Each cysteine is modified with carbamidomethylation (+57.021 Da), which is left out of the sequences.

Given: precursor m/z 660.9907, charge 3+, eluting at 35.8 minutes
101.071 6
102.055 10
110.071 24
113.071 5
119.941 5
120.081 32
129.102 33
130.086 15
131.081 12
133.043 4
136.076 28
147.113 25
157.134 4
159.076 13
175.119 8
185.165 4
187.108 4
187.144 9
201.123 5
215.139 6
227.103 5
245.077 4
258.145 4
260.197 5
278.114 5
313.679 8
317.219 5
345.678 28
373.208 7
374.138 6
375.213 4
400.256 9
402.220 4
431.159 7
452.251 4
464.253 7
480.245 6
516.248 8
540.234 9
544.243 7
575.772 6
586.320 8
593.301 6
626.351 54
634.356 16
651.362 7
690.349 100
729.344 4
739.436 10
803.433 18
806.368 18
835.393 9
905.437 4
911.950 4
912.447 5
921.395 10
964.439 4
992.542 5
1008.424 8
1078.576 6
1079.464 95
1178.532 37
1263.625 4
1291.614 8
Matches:
1) ASDYRLEEDVLPEM(ox)GIK (99%)
Elemental formula: C85H137N21O31S
Calculated mass: 1979.9510 Da
Error: -0.4 ppm
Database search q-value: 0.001
Taxon: Mus musculus
Neutral mass: 1979.950 Da
Peptide ends: one end was not made by the enzyme
Stretches of unproven order: A1-S2, D3-E7
Peaks accounted for: 147.113 is y(1); 260.197 is y(2); 317.219 is y(3); 464.253 is y(4); 593.301 is y(5); 690.349 is y(6); 345.678 is y(6)++; 803.433 is y(7); 402.220 is y(7)++; 911.950 is y(15)++; 159.076 is b(2); 835.393 is b(7); 964.439 is b(8); 1079.464 is b(9); 540.234 is b(9)++; 1178.532 is b(10); 1291.614 is b(11); 129.102 is y(1)-H2O; 130.086 is y(1)-NH3; 400.256 is y(4)-CH4SO; 626.351 is y(6)-CH4SO; 313.679 is y(6)-CH4SO++; 739.436 is y(7)-CH4SO; 131.081 is a(2); 1263.625 is a(11); 227.103 is int. PE; 245.077 is int. ED; 374.138 is int. PEM(ox); 431.159 is int. PEM(ox)G; 544.243 is int. PEM(ox)GI; 102.055 is Imm-E; 136.076 is Imm-Y; 912.447 is y(15)++ M+1

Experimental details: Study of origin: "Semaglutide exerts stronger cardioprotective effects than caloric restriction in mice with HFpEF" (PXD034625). The analysed material came from Mus musculus. Conditions of this sample: material: blood plasma. Digestion: trypsin. Fragmentation: HCD.